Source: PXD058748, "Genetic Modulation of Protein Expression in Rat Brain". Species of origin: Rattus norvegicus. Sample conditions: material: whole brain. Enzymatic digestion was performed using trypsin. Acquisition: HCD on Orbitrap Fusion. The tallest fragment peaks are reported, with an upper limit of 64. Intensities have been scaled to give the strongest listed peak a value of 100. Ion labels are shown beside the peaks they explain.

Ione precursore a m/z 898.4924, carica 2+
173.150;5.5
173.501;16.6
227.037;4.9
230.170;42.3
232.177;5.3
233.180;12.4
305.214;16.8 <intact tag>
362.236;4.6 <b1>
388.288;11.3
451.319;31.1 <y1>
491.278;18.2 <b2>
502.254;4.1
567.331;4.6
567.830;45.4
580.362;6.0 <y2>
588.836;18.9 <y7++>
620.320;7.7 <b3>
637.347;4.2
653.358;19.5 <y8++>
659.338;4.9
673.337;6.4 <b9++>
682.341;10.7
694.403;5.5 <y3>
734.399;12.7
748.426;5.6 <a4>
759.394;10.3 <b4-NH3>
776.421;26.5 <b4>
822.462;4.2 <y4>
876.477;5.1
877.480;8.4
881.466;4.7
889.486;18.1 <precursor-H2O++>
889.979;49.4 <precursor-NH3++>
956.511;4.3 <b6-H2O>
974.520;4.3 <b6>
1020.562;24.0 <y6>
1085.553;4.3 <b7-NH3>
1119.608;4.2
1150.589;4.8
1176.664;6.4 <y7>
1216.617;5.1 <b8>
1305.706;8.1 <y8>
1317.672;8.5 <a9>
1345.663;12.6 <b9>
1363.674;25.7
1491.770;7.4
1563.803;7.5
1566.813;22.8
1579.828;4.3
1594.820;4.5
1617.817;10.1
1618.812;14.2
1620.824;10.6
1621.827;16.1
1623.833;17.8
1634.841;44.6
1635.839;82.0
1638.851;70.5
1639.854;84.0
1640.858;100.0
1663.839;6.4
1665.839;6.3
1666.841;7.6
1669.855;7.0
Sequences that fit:
* (tmtpro)-GEERPTQNEK(tmtpro) - high, 99%
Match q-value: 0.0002
Species: Rattus norvegicus